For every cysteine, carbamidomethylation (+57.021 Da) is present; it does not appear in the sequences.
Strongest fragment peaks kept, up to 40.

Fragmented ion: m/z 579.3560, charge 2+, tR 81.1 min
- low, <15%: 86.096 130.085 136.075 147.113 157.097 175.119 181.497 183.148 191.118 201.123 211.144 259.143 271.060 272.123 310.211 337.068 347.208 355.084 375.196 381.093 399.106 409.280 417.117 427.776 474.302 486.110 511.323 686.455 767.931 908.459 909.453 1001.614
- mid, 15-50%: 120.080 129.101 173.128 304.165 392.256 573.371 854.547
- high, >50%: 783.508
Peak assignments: 86.096: imm(L/I), 120.080: imm(F), 129.101: a(2), 157.097: b(2), 173.128: internal VT-CO, 175.119: y(1), 183.148: internal PI-CO, 201.123: internal VT, 211.144: internal PI, 259.143: y(2)-NH3, 304.165: b(3), 310.211: internal PIV, 392.256: y(7)²⁺, 409.280: internal PIVV, 427.776: y(8)²⁺, 474.302: y(4), 573.371: y(5), 686.455: y(6), 783.508: y(7), 854.547: y(8), 1001.614: y(9)
Sequence: GVFAPIVVVTR
Probability correct: 99%
PTMs: none
Chemical formula: C55H92N14O13
Intensity explained: 82%
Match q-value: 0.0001
Observed mass: 1156.697 Da

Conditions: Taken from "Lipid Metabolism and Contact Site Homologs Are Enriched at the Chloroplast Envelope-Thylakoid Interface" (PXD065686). This sample is of Lathyrus oleraceus origin. Experimental condition: material: chloroplast membrane fraction; extract: sucrose gradient membrane fraction, in-gel tryptic digest. The digest was prepared with trypsin. Instrument: Orbitrap Eclipse.